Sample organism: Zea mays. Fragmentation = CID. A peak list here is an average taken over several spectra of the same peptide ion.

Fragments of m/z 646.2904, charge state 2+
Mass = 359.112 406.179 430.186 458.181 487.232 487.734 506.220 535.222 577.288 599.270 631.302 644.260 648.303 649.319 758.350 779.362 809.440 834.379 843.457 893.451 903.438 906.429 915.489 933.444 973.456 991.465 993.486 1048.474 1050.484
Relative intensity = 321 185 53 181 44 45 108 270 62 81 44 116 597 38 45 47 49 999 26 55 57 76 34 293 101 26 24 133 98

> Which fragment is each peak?
y3+ at 406.179, y4+ at 535.222, y5+ at 648.303, y6+ at 834.379, y7+ at 933.444, y8+ at 1048.474, b3+ at 359.112, b4+ at 458.181, b5+ at 644.260, a4+ at 430.186

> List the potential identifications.
NEDVWLEAC[Carbamidomethyl]R - secure, 99%

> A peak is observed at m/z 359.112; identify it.
That's b3+ at m/z 359.112, in other words the first 3 residues (NED), charge 1+.

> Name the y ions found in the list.
y3, y4, y5, y6, y7 and y8.

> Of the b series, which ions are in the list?
b3, b4 and b5.